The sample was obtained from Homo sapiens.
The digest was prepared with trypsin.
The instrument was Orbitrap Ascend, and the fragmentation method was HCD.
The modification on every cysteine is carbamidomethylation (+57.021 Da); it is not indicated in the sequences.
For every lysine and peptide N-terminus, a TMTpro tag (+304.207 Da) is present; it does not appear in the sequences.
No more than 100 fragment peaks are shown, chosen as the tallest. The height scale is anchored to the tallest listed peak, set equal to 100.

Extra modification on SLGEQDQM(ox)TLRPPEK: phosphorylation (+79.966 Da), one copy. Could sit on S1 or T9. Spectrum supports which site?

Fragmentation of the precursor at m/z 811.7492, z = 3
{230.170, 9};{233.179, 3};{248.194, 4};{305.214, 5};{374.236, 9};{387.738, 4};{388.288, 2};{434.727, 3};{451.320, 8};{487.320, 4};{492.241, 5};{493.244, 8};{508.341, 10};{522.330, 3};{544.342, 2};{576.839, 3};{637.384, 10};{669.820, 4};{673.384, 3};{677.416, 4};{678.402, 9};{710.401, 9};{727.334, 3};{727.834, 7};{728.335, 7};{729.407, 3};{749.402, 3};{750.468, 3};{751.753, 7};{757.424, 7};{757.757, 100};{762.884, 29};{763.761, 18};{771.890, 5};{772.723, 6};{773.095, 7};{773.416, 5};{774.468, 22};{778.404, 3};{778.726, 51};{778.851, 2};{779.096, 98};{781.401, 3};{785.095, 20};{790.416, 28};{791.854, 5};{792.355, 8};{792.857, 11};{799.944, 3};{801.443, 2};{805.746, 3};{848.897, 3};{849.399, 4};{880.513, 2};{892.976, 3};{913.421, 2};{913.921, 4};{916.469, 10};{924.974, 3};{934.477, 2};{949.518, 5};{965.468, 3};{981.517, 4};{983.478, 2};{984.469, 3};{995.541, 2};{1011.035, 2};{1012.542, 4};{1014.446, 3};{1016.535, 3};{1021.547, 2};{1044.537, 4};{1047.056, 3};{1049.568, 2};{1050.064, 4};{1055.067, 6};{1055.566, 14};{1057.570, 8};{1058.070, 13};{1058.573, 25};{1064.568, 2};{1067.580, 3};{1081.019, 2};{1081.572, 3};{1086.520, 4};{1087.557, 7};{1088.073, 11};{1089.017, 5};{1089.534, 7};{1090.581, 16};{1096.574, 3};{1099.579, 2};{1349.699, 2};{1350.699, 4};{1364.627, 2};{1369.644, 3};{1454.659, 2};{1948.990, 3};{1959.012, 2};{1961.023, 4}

The assignment to S1 agrees with y9++ at 710.401, y13++ at 924.974 and y14++ at 981.517, while the assignment to T9 does not. Result: site S1, S(ph)LGEQDQM(ox)TLRPPEK.

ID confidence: firm, 99%
Assignments: tag ion (305.21), y4++ (387.74), y1 (451.32), b2-H3PO4 (487.32), y6++ (522.33), b3-H3PO4 (544.34), b4-H3PO4 (673.38), y3 (677.42), y9-CH4SO++ (678.40), y9++ (710.40), y4 (774.47), parent-H3PO4+++ (779.10), b11-H3PO4++ (781.40), parent-CH4SO+++ (790.42), b5-H3PO4 (801.44), parent-H2O+++ (805.75), y13-CH4SO++ (892.98), b6-H3PO4 (916.47), y13++ (924.97), y14-CH4SO++ (949.52), y14++ (981.52), b6 (1014.45), b7-H3PO4 (1044.54)